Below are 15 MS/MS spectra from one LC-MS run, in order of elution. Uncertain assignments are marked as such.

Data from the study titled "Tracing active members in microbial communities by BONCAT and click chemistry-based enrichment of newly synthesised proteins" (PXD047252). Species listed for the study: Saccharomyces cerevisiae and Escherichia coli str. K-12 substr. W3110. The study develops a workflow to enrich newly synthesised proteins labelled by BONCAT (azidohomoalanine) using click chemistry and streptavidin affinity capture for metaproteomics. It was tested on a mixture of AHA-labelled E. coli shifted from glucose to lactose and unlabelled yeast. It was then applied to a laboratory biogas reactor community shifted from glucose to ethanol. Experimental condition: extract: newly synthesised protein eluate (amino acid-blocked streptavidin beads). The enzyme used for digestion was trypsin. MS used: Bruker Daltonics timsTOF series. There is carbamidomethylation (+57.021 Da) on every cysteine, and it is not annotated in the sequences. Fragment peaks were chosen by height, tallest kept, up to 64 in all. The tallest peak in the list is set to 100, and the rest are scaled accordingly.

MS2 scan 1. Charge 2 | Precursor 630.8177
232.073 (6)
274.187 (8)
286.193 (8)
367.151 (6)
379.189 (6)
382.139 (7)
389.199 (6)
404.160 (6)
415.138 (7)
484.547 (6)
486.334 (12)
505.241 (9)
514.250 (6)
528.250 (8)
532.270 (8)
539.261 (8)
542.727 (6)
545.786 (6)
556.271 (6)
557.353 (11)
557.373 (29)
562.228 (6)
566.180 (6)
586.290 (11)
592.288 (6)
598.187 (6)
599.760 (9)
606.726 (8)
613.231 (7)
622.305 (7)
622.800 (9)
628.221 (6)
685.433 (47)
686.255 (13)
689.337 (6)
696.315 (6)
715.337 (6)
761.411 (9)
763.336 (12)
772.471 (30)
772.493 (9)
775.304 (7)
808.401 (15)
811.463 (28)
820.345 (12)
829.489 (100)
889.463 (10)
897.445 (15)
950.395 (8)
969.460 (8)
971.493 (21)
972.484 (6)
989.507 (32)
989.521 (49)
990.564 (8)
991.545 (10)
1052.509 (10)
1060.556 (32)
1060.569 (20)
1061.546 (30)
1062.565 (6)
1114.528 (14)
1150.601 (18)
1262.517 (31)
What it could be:
1) AEACGSQAVIVR | almost certain, 99%
Molecular formula: C51H89N17O18S; Calculated monoisotopic mass: 1259.6292 Da; Matched intensity: 39%; Bonds covered: 8 of 11; Order taken from the database: A1-E2, V9-I10, V11-R12
Fragment ions: 232.073 [AC internal], 274.187 [y2+], 486.334 [y4+], 557.373 [y5+], 622.305 [prec-NH3++], 685.433 [y6+], 686.255 [b7-H2O+], 772.471 [y7+], 775.304 [b8+], 829.489 [y8+], 972.484 [y9-NH3+], 989.521 [y9+], 1060.556 [y10+]

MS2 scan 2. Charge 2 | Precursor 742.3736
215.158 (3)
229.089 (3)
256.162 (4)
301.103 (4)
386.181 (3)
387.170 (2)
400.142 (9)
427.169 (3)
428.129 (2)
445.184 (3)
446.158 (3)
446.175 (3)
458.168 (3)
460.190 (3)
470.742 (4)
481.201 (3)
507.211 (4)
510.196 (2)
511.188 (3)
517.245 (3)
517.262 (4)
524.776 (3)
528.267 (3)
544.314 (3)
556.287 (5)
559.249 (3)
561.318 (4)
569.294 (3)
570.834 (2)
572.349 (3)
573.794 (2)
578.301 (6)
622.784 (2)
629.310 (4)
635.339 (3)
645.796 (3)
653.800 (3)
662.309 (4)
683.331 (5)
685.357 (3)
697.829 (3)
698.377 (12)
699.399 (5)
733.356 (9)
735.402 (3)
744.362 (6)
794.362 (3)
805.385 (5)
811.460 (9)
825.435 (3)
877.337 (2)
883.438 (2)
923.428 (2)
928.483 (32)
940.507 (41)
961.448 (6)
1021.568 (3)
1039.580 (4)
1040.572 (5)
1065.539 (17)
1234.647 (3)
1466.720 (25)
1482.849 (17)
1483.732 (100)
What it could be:
1) TDNNVEIHCLIR | more likely than not, 75%
2) something else | less likely, 25%
Fragment ions: 561.318 [y4+], 683.331 [y11-NH3++], 698.377 [y5+], 733.356 [prec-H2O++], 811.460 [y6+], 923.428 [b8+], 940.507 [y7+], 1021.568 [y8-H2O+], 1039.580 [y8+], 1483.732 [prec+]

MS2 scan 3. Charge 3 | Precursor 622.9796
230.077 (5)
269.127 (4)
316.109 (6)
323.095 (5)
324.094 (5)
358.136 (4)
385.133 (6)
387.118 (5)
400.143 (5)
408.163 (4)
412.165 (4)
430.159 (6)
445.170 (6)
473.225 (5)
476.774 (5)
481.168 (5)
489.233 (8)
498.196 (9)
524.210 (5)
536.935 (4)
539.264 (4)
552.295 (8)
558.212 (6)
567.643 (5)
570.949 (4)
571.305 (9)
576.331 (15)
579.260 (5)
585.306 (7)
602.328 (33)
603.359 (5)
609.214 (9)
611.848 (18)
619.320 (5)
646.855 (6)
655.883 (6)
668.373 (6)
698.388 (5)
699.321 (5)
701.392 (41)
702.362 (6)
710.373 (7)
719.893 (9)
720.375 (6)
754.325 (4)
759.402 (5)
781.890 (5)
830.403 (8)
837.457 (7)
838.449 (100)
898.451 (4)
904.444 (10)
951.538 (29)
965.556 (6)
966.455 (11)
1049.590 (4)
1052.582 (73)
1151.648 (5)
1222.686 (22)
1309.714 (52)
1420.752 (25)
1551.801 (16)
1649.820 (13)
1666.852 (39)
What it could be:
1) AEDNQSAVTIHVLQGER | almost certain, 99%
Molecular formula: C77H127N25O29; Calculated monoisotopic mass: 1865.9232 Da; Matched intensity: 70%; Bonds covered: 13 of 16; Order taken from the database: Q14-R17
Fragment ions: 230.077 [DN internal], 316.109 [b3+], 358.136 [DNQ internal], 430.159 [b4+], 445.170 [DNQS internal], 489.233 [y4+], 558.212 [b5+], 576.331 [y10++], 585.306 [y5-NH3+], 602.328 [y5+], 611.848 [y11++], 646.855 [y12-NH3++], 701.392 [y6+], 838.449 [y7+], 898.451 [y16++], 951.538 [y8+], 1052.582 [y9+], 1151.648 [y10+], 1222.686 [y11+], 1309.714 [y12+], 1420.752 [y13-NH3+], 1551.801 [y14+], 1649.820 [y15-NH3+], 1666.852 [y15+]

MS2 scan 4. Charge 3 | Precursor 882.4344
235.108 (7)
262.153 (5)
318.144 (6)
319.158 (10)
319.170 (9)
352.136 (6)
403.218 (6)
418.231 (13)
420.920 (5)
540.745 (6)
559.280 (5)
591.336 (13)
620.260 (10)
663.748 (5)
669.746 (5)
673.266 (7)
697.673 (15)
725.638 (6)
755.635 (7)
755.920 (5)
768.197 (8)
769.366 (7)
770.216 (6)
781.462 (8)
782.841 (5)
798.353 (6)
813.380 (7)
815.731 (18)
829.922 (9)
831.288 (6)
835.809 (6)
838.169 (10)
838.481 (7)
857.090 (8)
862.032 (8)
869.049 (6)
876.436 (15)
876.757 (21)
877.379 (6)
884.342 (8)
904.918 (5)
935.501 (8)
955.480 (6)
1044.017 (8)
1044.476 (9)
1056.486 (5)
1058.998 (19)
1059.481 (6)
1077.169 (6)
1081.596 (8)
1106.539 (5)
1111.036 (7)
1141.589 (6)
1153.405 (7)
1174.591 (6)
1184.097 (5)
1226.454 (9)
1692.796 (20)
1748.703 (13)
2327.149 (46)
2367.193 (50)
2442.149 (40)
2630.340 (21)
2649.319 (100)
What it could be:
1) YDSTHGRFDGTVEVKDGHLIVN[Deamidated]GK | about even, 50%
2) something else | about even, 50%
Fragment ions: 319.158 [y3+], 418.231 [y4+], 781.462 [y7+], 782.841 [b14++], 838.481 [y8+], 876.436 [prec-H2O+++], 876.757 [prec-NH3+++], 935.501 [y9-H2O+], 1081.596 [y10+], 1184.097 [y22++], 1692.796 [b15+], 2327.149 [b21+], 2367.193 [y22+], 2442.149 [b22+]

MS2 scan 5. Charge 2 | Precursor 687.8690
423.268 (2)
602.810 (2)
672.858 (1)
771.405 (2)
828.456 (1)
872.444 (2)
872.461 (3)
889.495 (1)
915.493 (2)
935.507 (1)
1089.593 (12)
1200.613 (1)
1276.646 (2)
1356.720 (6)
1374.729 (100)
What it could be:
1) VADSITSQLERR | highly likely, 90%
Molecular formula: C56H99N19O21; Calculated monoisotopic mass: 1373.7263 Da; Matched intensity: 89%; Bonds covered: 5 of 11; Order taken from the database: V1-A2, S4-I5, T6-L9, E10-R11
Fragment ions: 602.810 [y10++], 771.405 [y6-NH3+], 872.461 [y7-NH3+], 889.495 [y7+], 915.493 [b9+], 1089.593 [y9+], 1200.613 [b11+], 1374.729 [prec+]

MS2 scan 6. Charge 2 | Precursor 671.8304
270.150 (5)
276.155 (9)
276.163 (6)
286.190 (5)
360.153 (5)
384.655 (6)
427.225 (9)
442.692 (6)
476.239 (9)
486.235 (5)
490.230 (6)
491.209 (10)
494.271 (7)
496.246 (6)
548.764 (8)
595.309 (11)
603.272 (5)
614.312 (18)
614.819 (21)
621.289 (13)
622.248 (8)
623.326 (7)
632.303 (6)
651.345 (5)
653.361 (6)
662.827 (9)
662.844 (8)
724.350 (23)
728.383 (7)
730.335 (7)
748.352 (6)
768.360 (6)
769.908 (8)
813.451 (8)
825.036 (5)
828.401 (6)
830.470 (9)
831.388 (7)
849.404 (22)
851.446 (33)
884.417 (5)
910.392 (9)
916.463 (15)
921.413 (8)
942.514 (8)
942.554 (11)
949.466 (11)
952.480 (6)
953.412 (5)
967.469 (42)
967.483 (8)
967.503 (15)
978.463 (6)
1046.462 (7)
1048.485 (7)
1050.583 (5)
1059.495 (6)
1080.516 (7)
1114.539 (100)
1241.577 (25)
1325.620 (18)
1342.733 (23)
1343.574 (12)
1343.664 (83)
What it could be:
1) DLFDKETFAEK | almost certain, 99%
Molecular formula: C61H91N13O21; Calculated monoisotopic mass: 1341.6452 Da; Matched intensity: 39%; Bonds covered: 8 of 10; Order taken from the database: F8-A9, E10-K11
Fragment ions: 276.155 [y2+], 490.230 [b8-NH3++], 491.209 [b4+], 548.764 [y9-H2O++], 595.309 [y5+], 614.312 [y10++], 614.819 [y10++ M+1], 662.827 [prec-H2O++], 724.350 [y6+], 730.335 [b6-H2O+], 748.352 [b6+], 831.388 [b7-H2O+], 849.404 [b7+], 949.466 [y8-H2O+], 967.469 [y8+], 978.463 [b8-H2O+], 1114.539 [y9+]

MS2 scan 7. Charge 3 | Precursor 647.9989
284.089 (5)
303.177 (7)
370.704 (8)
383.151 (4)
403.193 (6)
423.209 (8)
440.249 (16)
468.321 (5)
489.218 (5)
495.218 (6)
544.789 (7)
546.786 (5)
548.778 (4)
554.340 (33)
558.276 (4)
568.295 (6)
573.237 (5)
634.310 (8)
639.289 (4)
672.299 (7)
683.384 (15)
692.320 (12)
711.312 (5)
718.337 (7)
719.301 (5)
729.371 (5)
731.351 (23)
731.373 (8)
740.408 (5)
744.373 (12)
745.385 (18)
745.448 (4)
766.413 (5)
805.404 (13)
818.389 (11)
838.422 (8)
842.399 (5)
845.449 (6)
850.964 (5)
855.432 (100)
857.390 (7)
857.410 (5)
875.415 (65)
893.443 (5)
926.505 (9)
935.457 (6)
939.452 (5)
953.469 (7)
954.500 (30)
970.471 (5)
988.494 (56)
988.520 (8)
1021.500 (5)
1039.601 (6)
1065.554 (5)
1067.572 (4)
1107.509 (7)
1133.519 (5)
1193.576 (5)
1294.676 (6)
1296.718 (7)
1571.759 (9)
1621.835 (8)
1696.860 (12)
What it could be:
1) [Carbamyl]-RVAALEGDVLGSYQHGAR | about even, 55%
2) something else | about even, 45%
Fragment ions: 303.177 [y3+], 370.704 [b7++], 423.209 [y4-NH3+], 554.340 [b5+], 568.295 [y5+], 683.384 [b6+], 731.351 [y6+], 740.408 [b7+], 818.389 [y7+], 855.432 [b8+], 875.415 [y8+], 926.505 [a9+], 954.500 [b9+], 988.494 [y9+]

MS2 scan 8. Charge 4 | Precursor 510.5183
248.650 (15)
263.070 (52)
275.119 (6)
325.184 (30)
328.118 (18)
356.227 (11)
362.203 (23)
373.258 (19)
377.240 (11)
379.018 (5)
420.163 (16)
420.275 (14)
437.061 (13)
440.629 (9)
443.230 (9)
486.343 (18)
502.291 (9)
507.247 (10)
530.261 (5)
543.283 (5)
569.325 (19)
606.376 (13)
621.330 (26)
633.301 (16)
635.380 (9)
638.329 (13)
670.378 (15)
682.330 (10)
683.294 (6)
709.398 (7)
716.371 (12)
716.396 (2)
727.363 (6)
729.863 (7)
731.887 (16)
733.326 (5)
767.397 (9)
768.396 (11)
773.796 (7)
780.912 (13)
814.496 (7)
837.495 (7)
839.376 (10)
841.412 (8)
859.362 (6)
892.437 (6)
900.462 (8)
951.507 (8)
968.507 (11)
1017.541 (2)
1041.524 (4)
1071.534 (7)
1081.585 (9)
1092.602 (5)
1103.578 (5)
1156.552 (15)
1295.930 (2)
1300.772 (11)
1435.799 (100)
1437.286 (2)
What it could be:
1) LM[Oxidation]DIDPTRLEESHIVVR | about even, 40%
2) something else | about even, 60%
Fragment ions: 356.227 [y3-NH3+], 373.258 [y3+], 486.343 [y4+], 606.376 [y5-NH3+], 683.294 [b6-H2O+], 709.398 [y12-H2O++], 767.397 [y13-NH3++], 951.507 [y8-NH3+], 968.507 [y8+], 1071.534 [b9+], 1081.585 [y9+], 1435.799 [y12+]

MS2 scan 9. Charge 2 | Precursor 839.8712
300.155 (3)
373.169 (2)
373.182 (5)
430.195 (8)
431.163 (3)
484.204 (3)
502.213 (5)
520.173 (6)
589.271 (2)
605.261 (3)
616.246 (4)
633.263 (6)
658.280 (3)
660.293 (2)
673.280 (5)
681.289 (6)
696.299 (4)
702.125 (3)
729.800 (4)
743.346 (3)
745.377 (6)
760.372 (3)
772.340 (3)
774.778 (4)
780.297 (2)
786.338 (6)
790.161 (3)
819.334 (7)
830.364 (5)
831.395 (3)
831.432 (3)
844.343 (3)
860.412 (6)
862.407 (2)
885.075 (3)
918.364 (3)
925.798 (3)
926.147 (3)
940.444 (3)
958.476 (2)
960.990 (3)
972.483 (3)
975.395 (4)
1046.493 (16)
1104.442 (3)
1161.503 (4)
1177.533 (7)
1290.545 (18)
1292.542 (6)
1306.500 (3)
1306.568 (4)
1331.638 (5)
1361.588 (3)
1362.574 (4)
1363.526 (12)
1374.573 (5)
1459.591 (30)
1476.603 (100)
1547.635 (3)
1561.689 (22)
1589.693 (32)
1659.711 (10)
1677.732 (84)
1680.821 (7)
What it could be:
1) IGSDEMWDRAEADLA | almost certain, 99%
Molecular formula: C70H107N19O27S; Calculated monoisotopic mass: 1677.7305 Da; Matched intensity: 55%; Bonds covered: 10 of 14; Order taken from the database: I1-D4, R9-A10
Fragment ions: 300.155 [y3-H2O+], 373.169 [b4+], 484.204 [b5-H2O+], 502.213 [b5+], 589.271 [y10++], 605.261 [a6+], 633.263 [b6+], 681.289 [b12++], 729.800 [b13-H2O++], 745.377 [y7+], 786.338 [b14-H2O++], 819.334 [b7+], 860.412 [y8+], 1046.493 [y9+], 1161.503 [b10+], 1177.533 [y10+], 1290.545 [b11+], 1306.568 [y11+], 1361.588 [b12+], 1459.591 [b13-NH3+], 1476.603 [b13+], 1547.635 [y14-H2O+], 1561.689 [a14+], 1589.693 [b14+]

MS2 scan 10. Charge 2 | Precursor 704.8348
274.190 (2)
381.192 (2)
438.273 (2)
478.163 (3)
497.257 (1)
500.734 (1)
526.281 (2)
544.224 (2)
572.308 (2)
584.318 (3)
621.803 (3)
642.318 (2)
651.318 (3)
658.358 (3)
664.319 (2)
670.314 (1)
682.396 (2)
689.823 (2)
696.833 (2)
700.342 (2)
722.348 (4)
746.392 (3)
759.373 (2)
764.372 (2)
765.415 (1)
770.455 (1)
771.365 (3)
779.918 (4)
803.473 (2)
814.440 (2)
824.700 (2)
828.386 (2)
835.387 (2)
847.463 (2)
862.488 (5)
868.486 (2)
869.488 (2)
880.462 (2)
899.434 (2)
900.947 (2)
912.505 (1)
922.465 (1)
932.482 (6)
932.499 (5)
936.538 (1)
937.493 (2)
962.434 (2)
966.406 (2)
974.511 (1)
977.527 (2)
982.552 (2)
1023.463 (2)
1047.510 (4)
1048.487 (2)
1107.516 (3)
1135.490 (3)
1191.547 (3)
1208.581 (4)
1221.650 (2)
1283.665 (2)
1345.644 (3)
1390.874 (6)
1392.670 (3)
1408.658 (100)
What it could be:
1) AEACDVGFREVR | about even, 50%
2) something else | about even, 50%
Fragment ions: 274.190 [y2+], 746.392 [y6-NH3+], 862.488 [y7+], 977.527 [y8+], 1135.490 [b10+], 1191.547 [y10-NH3+], 1208.581 [y10+]

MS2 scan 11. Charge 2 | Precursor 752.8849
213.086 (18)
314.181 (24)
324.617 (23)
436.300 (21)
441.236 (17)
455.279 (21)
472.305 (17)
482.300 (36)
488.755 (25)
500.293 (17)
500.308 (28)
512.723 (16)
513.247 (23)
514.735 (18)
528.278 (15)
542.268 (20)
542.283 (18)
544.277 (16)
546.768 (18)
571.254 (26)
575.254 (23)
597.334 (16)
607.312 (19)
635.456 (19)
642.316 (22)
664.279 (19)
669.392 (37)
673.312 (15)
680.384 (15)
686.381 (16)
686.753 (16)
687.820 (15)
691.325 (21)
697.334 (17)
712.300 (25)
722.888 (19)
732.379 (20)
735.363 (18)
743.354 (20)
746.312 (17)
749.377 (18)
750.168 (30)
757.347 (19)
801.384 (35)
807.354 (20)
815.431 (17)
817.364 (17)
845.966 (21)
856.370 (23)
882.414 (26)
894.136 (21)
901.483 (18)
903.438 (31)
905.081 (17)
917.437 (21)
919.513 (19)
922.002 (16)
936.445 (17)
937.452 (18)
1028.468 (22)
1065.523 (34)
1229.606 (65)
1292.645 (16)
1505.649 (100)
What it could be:
1) VTVSLWQGETQVAS | more likely than not, 75%
2) something else | less likely, 25%
Fragment ions: 482.300 [b5-H2O+], 500.308 [b5+], 673.312 [y7-H2O+], 686.381 [b6+], 691.325 [y7+], 801.384 [y8-H2O+], 1229.606 [b11+]

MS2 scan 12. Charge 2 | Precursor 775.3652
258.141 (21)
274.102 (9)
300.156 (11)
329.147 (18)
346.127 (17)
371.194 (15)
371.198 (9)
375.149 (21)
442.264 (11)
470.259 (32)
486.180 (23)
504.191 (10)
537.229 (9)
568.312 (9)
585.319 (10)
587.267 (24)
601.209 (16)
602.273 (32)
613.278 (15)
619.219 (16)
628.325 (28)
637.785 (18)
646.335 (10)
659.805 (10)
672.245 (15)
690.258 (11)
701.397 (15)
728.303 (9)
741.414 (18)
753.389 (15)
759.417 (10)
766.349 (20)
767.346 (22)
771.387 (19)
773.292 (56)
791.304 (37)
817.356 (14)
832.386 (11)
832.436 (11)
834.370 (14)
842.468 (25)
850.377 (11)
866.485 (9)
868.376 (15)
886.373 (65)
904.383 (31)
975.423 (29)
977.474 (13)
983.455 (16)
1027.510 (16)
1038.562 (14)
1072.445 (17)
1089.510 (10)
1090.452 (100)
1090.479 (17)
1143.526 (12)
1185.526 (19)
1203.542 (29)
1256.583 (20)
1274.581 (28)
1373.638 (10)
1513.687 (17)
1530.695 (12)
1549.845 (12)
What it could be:
1) SGETEDATIADLAVGT | almost certain, 99%
Molecular formula: C63H104N16O29; Calculated monoisotopic mass: 1548.7155 Da; Matched intensity: 56%; Bonds covered: 12 of 15; Order taken from the database: S1-E3, G15-T16
Fragment ions: 258.141 [y3-H2O+], 274.102 [b3+], 300.156 [IAD internal], 375.149 [b4+], 442.264 [y5-H2O+], 486.180 [b5-H2O+], 504.191 [b5+], 601.209 [b6-H2O+], 619.219 [b6+], 628.325 [y7-H2O+], 646.335 [y7+], 672.245 [b7-H2O+], 690.258 [b7+], 741.414 [y8-H2O+], 759.417 [y8+], 766.349 [prec-H2O++], 773.292 [b8-H2O+], 791.304 [b8+], 842.468 [y9-H2O+], 886.373 [b9-H2O+], 904.383 [b9+], 975.423 [b10+], 1072.445 [b11-H2O+], 1090.452 [b11+], 1185.526 [b12-H2O+], 1203.542 [b12+], 1274.581 [b13+], 1373.638 [b14+]

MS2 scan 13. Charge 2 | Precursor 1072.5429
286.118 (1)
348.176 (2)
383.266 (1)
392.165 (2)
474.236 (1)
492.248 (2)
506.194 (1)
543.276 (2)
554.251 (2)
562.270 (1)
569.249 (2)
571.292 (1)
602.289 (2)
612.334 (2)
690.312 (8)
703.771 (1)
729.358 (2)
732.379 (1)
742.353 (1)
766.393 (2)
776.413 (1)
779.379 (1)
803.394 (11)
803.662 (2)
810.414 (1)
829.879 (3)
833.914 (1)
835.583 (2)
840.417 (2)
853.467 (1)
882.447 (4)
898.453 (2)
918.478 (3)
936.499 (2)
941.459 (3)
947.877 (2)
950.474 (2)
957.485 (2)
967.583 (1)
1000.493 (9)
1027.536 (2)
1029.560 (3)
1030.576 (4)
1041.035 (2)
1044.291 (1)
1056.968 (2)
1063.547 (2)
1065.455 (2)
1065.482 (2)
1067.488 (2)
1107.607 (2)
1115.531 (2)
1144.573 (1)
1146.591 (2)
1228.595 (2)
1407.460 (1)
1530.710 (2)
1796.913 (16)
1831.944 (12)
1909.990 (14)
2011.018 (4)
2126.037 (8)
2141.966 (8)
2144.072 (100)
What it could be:
1) M[Oxidation]KDDAIIILDPVNQDVITD | almost certain, 99%
Molecular formula: C92H154N22O34S; Calculated monoisotopic mass: 2143.0719 Da; Matched intensity: 61%; Bonds covered: 10 of 18; Order taken from the database: M1-D4, A5-I6, P11-Q14, D15-V16
Fragment ions: 348.176 [y3+], 506.194 [b4+], 562.270 [y5+], 690.312 [b6+], 803.394 [b7+], 840.417 [b15-H2O++], 1000.493 [y9+], 1029.560 [b9+], 1063.547 [prec-H2O++], 1115.531 [y10+], 1144.573 [b10+], 1228.595 [y11+], 1796.913 [b16+], 1909.990 [b17+], 2011.018 [b18+], 2144.072 [prec+]

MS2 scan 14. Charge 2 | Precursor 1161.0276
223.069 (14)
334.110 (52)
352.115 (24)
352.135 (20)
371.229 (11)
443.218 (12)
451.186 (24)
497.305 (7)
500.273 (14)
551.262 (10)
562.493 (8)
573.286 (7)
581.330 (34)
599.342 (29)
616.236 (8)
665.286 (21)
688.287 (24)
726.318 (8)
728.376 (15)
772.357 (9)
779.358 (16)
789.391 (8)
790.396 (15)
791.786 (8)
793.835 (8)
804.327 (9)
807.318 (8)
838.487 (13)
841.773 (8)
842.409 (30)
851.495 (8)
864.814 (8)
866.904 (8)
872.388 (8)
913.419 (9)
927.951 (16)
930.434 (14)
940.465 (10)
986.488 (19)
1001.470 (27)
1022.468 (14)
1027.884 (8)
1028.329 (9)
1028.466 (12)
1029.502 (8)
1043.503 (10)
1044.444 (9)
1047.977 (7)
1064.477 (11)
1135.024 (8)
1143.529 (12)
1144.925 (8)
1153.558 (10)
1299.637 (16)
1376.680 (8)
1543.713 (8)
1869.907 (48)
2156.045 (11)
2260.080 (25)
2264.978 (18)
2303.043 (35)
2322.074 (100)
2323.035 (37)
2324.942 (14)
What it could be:
1) EGVITVEDGTGLQDELDVVEGM[Oxidation] | highly likely, 90%
Molecular formula: C96H157N23O41S; Calculated monoisotopic mass: 2320.0628 Da; Matched intensity: 28%; Bonds covered: 10 of 21; Order taken from the database: E1-T5, D8-T10, G11-Q13, D14-E15, D17-V18, E20-G21
Fragment ions: 334.110 [y3-H2O+], 352.115 [y3+], 371.229 [GVIT internal], 451.186 [y4+], 500.273 [b5+], 581.330 [b6-H2O+], 599.342 [b6+], 665.286 [y6+], 728.376 [b7+], 1001.470 [b10+], 1153.558 [b12-H2O+], 1299.637 [b13+], 1543.713 [b15+], 2156.045 [b21+]

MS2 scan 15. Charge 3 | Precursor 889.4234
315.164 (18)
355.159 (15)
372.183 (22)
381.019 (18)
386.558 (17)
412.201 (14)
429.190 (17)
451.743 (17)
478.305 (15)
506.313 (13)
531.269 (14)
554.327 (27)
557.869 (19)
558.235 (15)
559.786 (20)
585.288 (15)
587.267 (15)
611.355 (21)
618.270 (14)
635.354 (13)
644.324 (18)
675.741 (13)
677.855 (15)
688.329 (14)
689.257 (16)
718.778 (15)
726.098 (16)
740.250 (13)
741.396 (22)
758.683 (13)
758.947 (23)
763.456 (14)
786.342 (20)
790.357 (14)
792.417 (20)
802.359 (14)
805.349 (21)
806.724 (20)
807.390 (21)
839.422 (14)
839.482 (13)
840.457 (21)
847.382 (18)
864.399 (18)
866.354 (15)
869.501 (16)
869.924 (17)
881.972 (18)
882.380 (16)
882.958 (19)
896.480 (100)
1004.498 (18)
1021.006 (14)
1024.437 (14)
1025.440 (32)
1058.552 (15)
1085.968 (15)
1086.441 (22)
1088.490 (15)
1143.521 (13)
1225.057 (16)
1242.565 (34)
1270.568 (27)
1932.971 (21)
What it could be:
1) VTNLTDYGCFVEIEEGVEGLVHVS | highly likely, 90%
Molecular formula: C117H180N28O41S; Calculated monoisotopic mass: 2665.2581 Da; Matched intensity: 26%; Bonds covered: 9 of 23; Order taken from the database: V1-N3, L4-D6, F10-V11, E12-E15, G16-E18, L20-S24
Fragment ions: 315.164 [b3+], 554.327 [y5+], 611.355 [y6+], 644.324 [b6+], 790.357 [b7-NH3+], 807.390 [b7+], 847.382 [b8-NH3+], 864.399 [b8+], 896.480 [y9+], 1024.437 [b9+], 1225.057 [y22-NH3++], 1270.568 [b11+]